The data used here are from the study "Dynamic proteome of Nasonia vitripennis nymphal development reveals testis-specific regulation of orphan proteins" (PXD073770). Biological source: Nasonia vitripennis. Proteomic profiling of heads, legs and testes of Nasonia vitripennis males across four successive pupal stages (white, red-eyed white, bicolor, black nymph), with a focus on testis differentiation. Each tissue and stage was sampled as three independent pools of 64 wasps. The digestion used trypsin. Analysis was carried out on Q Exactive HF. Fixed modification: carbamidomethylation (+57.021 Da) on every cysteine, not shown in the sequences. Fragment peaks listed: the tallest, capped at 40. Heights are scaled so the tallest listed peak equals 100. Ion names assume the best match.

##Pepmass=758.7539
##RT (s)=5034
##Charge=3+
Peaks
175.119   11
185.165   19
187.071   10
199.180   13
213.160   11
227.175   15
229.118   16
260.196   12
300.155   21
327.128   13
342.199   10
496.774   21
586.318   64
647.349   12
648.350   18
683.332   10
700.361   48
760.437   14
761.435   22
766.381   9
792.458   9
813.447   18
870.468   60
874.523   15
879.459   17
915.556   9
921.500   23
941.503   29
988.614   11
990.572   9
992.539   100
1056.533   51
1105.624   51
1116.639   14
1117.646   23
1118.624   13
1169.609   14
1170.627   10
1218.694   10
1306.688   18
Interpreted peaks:
int(DA) 187.071
a2 199.180
b2 227.175
int(VE) 229.118
y2 260.196
int(VEA) 300.155
int(PND) 327.128
int(IID) 342.199
b9^2 496.774
y5 586.318
y6-NH3 683.332
y6 700.361
b7 792.458
y7 813.447
y8 870.468
b8 921.500
y9 941.503
b9 992.539
y10 1056.533
b10 1105.624
y11 1169.609
b11 1218.694
Putative peptide: LLLEHSVEAIIDAGINPNDLK
Conf.: 90%
Other candidates: none close
Modifications: none
Mass error: +5.8 ppm
Bonds covered: 12 of 20
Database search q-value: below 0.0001
Taxon: Nasonia vitripennis
Observed mass: 2273.240 Da
Residues whose order the peaks leave open: L3-V7, P17-D19, L20-K21